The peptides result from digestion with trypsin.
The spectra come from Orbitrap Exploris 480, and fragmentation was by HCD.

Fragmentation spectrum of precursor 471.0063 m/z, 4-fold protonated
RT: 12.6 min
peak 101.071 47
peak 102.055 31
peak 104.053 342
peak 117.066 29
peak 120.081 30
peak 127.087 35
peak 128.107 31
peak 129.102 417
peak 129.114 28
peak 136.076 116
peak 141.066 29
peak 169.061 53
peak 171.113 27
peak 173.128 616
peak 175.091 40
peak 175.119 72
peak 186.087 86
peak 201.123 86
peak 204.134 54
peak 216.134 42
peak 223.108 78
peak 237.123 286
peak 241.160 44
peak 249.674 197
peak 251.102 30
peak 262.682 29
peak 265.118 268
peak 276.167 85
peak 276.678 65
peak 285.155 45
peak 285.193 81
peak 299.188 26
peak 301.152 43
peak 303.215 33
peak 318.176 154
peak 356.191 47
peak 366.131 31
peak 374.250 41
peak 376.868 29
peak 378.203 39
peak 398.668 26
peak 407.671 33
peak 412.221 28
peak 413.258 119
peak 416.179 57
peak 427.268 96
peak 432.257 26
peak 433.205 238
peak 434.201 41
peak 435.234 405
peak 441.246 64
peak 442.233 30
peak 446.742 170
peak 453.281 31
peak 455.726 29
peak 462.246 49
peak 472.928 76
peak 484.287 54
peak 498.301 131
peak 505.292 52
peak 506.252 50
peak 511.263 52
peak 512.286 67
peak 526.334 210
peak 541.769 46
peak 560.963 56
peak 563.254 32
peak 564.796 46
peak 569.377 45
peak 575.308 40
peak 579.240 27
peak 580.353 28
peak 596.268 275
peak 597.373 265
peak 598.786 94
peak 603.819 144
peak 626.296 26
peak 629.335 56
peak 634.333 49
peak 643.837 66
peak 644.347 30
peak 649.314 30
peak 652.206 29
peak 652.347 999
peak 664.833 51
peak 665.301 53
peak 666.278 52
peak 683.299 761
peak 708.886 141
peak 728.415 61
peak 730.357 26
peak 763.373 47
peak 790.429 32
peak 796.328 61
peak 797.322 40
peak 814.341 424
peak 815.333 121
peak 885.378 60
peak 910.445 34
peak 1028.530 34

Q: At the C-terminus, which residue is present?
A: Arginine [R].

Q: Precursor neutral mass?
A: First m/z − 1.00728, then × 4: 1879.996 Da.

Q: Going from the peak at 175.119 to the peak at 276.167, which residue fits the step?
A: The gap amounts to 101.048; the matching residue is threonine (T) at residue mass 101.048.

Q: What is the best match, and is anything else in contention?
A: SITYLPGKEPHPRETR
How sure: 99%

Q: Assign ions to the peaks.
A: 102.055 [Imm-E], 129.114 [Imm-R], 136.076 [Imm-Y], 173.128 [a2], 175.119 [y1], 201.123 [b2], 276.167 [y2], 378.203 [internal ITY], 412.221 [internal PGKE], 435.234 [y11^3], 446.742 [y7^2], 472.928 [y12^3], 511.263 [y8^2], 560.963 [y14^3], 575.308 [y9^2], 603.819 [y10^2], 643.837 [y11-NH3^2], 652.347 [y11^2], 708.886 [y12^2], 790.429 [y13^2]
Probably mixed in: IKGQVAMSYDNGK (3+), giving 204.134 [y2], 318.176 [y3], 427.268 [b4], 433.205 [y4], 526.334 [b5], 596.268 [y5], 597.373 [b6], 683.299 [y6], 728.415 [b7], 814.341 [y7], 885.378 [y8]